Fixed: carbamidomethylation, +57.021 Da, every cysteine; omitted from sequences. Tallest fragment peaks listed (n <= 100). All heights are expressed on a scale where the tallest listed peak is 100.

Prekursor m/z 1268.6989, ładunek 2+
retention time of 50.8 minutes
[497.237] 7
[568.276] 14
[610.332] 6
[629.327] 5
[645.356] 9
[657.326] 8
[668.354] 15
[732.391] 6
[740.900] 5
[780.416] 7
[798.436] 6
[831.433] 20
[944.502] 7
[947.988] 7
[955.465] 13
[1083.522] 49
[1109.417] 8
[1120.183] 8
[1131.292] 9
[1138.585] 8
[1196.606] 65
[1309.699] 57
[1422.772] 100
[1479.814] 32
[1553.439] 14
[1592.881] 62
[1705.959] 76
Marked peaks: [(645.356, "y7"), (668.354, "b6"), (831.433, "y9"), (944.502, "y10"), (955.465, "b9"), (1083.522, "b10"), (1196.606, "b11"), (1309.699, "b12"), (1422.772, "b13"), (1479.814, "b14"), (1592.881, "b15"), (1705.959, "b16")]
Sequence: LGHNFVGTEQILLGLIGEGT[Formyl]GIAAK
Conf.: 0.35
Neutral mass: 2535.383 Da

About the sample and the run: The sample comes from Arabidopsis thaliana. In vivo substrate trapping of the chloroplast chaperone CLPC1 in Arabidopsis thaliana. Rosette leaf extracts from plants expressing STREPII-tagged CLPC1 wild type or a Walker B trap mutant were affinity purified and analysed by gel-slice LC-MS/MS to find enriched interactors. Enzymatic digestion was performed using trypsin. What were the spectra measured on? Q Exactive.